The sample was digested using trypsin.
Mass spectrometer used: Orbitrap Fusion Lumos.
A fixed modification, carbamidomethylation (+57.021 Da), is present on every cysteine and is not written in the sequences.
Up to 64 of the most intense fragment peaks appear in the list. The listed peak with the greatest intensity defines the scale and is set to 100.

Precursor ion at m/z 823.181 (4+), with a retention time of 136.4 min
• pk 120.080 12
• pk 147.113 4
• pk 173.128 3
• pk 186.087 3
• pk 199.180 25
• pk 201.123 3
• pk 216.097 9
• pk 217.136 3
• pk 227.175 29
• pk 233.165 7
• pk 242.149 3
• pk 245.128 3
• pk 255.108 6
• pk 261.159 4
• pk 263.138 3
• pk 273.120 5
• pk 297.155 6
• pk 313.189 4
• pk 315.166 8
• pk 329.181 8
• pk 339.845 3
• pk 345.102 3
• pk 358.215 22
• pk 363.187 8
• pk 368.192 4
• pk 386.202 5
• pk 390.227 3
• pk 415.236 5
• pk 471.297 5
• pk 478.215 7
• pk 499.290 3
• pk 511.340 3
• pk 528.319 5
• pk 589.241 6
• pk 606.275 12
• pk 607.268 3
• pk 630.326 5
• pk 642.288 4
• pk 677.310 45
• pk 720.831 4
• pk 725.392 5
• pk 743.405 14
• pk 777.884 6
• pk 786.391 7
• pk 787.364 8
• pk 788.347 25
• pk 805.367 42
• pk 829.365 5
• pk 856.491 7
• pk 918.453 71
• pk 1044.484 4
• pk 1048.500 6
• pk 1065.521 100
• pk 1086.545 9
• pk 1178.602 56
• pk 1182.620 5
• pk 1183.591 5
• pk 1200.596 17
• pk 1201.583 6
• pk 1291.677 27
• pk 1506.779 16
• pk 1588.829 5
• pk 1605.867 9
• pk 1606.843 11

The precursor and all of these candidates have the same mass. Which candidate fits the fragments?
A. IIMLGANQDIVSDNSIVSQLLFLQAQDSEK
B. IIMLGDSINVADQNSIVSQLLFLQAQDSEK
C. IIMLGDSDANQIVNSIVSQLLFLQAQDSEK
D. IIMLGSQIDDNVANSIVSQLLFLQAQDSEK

D
The matched b and y ions number 17 for A, 17 for B, 17 for C and 21 for D.

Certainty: 99%
What each peak is:
mz,ion
120.080,imm. F
147.113,y1
173.128,int. SI-CO
186.087,int. AN
199.180,a2
201.123,int. SI
216.097,int. SQ
227.175,b2
233.165,int. LF-CO
242.149,int. QI
255.108,int. GSQ-H2O
261.159,int. LF
273.120,int. GSQ
297.155,int. NSI-H2O
313.189,int. LQA
315.166,int. NSI
329.181,int. SQI
345.102,int. DDN
358.215,b3
363.187,y3
386.202,int. LGSQ
415.236,int. IMLG
471.297,b4
478.215,y4
528.319,b5
589.241,y5-NH3
606.275,y5
677.310,y6
725.392,b7-H2O
743.405,b7
787.364,y7-H2O
788.347,y7-NH3
805.367,y7
856.491,b8
918.453,y8
1048.500,y9-NH3
1065.521,y9
1086.545,b10
1178.602,y10
1200.596,b11
1291.677,y11
1506.779,y13
1588.829,y29++
1605.867,y14